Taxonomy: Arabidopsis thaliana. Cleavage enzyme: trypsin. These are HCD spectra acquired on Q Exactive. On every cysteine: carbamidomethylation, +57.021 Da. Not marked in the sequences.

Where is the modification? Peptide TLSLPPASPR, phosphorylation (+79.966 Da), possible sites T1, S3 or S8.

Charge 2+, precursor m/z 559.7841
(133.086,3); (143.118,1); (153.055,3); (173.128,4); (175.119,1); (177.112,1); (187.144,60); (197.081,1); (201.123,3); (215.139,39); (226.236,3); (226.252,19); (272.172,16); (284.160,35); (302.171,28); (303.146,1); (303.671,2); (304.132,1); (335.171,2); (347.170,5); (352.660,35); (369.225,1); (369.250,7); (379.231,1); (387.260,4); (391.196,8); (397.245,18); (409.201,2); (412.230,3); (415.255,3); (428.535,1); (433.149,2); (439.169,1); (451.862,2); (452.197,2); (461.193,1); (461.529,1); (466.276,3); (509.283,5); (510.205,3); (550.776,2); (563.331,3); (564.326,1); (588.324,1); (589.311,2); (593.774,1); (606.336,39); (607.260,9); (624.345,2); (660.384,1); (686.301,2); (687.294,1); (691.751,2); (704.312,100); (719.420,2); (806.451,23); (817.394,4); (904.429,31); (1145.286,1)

The modification resides on S8; written in full, TLSLPPAS[+79.9663]PR. Compatible with b3+ at 302.171, y6++ at 352.660 and y6+ at 704.312: S8. Not compatible: S3. Take b2+ at 215.139, y6++ at 352.660 and y6+ at 704.312: this evidence fits S8 and not T1.

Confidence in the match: secure, 99%
Assignments:
ion	m/z
internal-LS-CO	173.128
y1+	175.119
a2+	187.144
internal-LS	201.123
b2+	215.139
y2+	272.172
b3-H2O+	284.160
b3+	302.171
y6-H3PO4++	303.671
y5++	304.132
y6++	352.660
internal-LPPA	379.231
a4+	387.260
b4-H2O+	397.245
y7++	409.201
y4-H3PO4+	412.230
b4+	415.255
internal-PPAS[+79.9663]	433.149
y3+	439.169
y5-H3PO4+	509.283
y4+	510.205
p-H2O++	550.776
y6-H3PO4+	606.336
y5+	607.260
y6-H2O+	686.301
y6+	704.312
y7-H3PO4+	719.420
y8-H3PO4+	806.451
y7+	817.394
y8+	904.429